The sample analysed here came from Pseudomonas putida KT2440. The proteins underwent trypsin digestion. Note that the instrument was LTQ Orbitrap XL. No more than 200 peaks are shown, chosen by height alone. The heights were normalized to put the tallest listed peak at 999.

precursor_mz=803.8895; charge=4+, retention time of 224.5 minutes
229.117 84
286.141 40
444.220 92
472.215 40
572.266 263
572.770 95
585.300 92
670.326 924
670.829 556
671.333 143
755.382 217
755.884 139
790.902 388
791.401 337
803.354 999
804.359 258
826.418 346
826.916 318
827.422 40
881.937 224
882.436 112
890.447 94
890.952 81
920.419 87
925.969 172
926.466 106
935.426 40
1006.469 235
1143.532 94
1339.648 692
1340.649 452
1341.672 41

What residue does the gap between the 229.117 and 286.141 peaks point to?
A difference of 57.024 is observed; it matches glycine (G), residue mass 57.021.

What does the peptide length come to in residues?
28 residues.

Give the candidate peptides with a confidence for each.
{"VEGWLGDYWQQAQAAGIPVHAEFEAFHR": 0.99}

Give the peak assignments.
229.117 -> b2, 286.141 -> b3, 444.220 -> a4, 472.215 -> b4, 572.266 -> y9++, 572.770 -> y9++ isotope, 585.300 -> b5, 670.326 -> y11++, 670.829 -> y11++ isotope, 671.333 -> y11++ 2nd isotope, 755.382 -> y13++, 755.884 -> y13++ isotope, 790.902 -> y14++, 791.401 -> y14++ isotope, 826.418 -> y15++, 826.916 -> y15++ isotope, 827.422 -> y15++ 2nd isotope, 881.937 -> y16-NH3++, 882.436 -> y16-NH3++ isotope, 890.447 -> y16++, 890.952 -> y16++ isotope, 920.419 -> b8, 925.969 -> y17++, 926.466 -> y17++ isotope, 935.426 -> y7, 1006.469 -> y8, 1143.532 -> y9, 1339.648 -> y11, 1340.649 -> y11 isotope

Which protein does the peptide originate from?
N-acetylmuramate/N-acetylglucosamine kinase (amgK, Q88QT3), residues 246 to 273.

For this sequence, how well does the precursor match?
The theoretical value, m/z 803.8889, yields a relative error of +0.8 ppm.

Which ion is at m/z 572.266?
m/z 572.266 represents y9++, namely the last 9 residues (HAEFEAFHR), charge 2+.